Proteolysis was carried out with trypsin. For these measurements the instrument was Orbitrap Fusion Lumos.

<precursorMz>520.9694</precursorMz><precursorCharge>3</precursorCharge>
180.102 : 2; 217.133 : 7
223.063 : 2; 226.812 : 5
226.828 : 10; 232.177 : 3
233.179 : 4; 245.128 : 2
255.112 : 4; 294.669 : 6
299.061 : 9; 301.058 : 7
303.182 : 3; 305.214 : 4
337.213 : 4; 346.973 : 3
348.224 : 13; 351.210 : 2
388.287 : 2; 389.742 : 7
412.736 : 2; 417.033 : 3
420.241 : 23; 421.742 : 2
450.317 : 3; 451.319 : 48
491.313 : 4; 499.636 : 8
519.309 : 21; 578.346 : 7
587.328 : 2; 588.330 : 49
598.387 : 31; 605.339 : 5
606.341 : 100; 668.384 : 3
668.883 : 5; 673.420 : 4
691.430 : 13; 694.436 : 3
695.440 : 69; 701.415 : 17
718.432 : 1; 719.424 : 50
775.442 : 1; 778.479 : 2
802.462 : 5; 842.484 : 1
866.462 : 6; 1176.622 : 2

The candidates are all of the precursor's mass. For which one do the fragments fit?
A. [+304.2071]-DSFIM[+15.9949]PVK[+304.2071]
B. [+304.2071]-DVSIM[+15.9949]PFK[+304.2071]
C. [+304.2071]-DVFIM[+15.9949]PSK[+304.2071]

B, that is, [+304.2071]-DVSIM[+15.9949]PFK[+304.2071]. Matched b and y ions by option: 2 for A, 10 for B and 3 for C.

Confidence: firm, 99%
Interpreted peaks: b3 606.341 | y3 695.440 | b4 719.424 | b3-H2O 588.330 | y1 451.319 | y2 598.387 | b1 420.241 | b2 519.309 | b4-H2O 701.415 | y3^2+ 348.224 | a4 691.430 | parent-CH4SO^3+ 499.636 | y4-CH4SO^2+ 389.742 | internal PF-CO 217.133 | a3 578.346 | b5 866.462 | b5-CH4SO 802.462 | intact tag 305.214 | a2 491.313 | y4^2+ 421.742 | internal PF 245.128 | y4-CH4SO 778.479